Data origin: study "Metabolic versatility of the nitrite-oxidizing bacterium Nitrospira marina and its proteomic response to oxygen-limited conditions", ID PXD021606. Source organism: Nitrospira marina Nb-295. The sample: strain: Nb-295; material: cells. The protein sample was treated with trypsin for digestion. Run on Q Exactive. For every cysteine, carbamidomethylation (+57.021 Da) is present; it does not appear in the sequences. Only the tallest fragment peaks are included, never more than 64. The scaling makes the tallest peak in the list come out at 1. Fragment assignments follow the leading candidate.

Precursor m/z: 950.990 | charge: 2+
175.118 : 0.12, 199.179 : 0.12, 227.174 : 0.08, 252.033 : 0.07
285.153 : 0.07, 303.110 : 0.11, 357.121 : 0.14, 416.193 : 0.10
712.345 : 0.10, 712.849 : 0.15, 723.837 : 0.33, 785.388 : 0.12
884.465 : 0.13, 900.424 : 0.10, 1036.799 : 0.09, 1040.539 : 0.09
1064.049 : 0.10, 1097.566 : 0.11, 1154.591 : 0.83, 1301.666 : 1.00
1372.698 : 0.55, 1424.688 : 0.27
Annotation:
m/z 175.118: y1 +R
m/z 785.388: y7
m/z 884.465: y8 +V
m/z 1040.539: y10 +GV
m/z 1097.566: y11 +G
m/z 1154.591: y12 +G
m/z 1301.666: y13 +F
m/z 1372.698: y14 +A
m/z 227.174: b2 +IL
m/z 900.424: b10-H2O
m/z 199.179: a2
m/z 285.153: int LGN
m/z 303.110: int GNM
m/z 416.193: int LGNM
Possible sequences:
1. ILGNMAFGGGVVAAYAAYR, 99%
Theoretical neutral mass: 1899.9665 Da; Bonds covered: 9 of 18; Observed mass: 1899.965 Da; Order not shown by the fragments: G3-M5, G10-V11, A13-Y18